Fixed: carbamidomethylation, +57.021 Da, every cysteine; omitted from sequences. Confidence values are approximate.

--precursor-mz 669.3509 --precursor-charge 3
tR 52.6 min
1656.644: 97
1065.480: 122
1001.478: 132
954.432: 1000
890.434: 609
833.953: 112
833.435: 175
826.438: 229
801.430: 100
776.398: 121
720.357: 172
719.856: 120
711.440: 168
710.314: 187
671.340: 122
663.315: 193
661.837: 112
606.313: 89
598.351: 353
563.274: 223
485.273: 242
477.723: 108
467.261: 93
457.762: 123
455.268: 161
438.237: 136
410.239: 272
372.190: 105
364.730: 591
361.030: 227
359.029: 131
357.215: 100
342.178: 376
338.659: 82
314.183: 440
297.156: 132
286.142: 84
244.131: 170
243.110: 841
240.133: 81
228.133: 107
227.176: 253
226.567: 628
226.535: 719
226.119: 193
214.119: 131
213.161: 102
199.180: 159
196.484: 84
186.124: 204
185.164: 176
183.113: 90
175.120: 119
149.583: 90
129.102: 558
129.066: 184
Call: GANVLLLDKQPFM(+15.99)GGNSTK [99%]
Chemical formula: C87H144N24O28S
Precursor mass error: +0.3 ppm
Intensity explained: 47%
Bond coverage: 9 of 18
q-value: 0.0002
Precursor neutral mass: 2005.031 Da
Marked peaks:
1656.644: 97 none
1065.480: 122 y10-NH3
1001.478: 132 none
954.432: 1000 y9
890.434: 609 y9-CH4SO
833.953: 112 none
833.435: 175 none
826.438: 229 none
801.430: 100 none
776.398: 121 y14^2
720.357: 172 y13^2 M+1
719.856: 120 y13^2
711.440: 168 none
710.314: 187 y7
671.340: 122 none
663.315: 193 y12^2
661.837: 112 none
606.313: 89 none
598.351: 353 none
563.274: 223 y6
485.273: 242 int LDKQ
477.723: 108 y9^2
467.261: 93 none
457.762: 123 none
455.268: 161 b5
438.237: 136 b5-NH3
410.239: 272 none
372.190: 105 int DKQ
364.730: 591 none
361.030: 227 none
359.029: 131 none
357.215: 100 int LDK
342.178: 376 b4
338.659: 82 none
314.183: 440 a4
297.156: 132 none
286.142: 84 none
244.131: 170 none
243.110: 841 b3
240.133: 81 none
228.133: 107 none
227.176: 253 none
226.567: 628 none
226.535: 719 none
226.119: 193 none
214.119: 131 none
213.161: 102 none
199.180: 159 none
196.484: 84 none
186.124: 204 none
185.164: 176 none
183.113: 90 none
175.120: 119 none
149.583: 90 none
129.102: 558 y1-H2O
129.066: 184 b2

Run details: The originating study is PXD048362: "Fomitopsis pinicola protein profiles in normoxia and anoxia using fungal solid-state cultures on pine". The biological material was derived from Fomitopsis pinicola. Peptides were generated by digestion with trypsin. Instrument: Orbitrap Exploris 480.